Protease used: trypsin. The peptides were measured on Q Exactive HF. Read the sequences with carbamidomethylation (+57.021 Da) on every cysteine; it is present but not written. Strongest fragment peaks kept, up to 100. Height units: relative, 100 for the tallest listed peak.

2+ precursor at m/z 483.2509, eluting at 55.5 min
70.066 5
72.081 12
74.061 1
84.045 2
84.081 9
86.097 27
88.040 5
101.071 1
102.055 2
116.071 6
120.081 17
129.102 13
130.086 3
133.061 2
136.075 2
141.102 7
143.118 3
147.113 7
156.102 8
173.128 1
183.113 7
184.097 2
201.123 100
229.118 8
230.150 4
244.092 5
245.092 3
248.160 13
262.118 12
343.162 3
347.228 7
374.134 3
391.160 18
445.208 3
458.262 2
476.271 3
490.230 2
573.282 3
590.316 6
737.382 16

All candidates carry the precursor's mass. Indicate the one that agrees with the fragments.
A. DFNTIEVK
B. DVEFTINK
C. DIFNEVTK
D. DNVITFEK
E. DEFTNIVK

Choose C, DIFNEVTK.

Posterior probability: 0.99
Fragment assignments: {"a(2)": 201.123, "imm L/I": 86.097, "internal FNE": 391.160, "imm F": 120.081, "y(6)": 737.382, "y(2)": 248.160, "y(1)-H2O": 129.102, "imm V": 72.081, "internal FN": 262.118, "imm K-NH3": 84.081, "b(2)": 229.118, "y(3)": 347.228, "y(1)": 147.113, "y(5)": 590.316, "internal NE": 244.092, "a(1)": 88.040, "y(2)-H2O": 230.150, "y(1)-NH3": 130.086, "y(5)-NH3": 573.282, "internal NEV": 343.162, "y(4)": 476.271, "b(4)": 490.230, "y(4)-H2O": 458.262, "imm E": 102.055, "imm E-H2O": 84.045, "imm T": 74.061}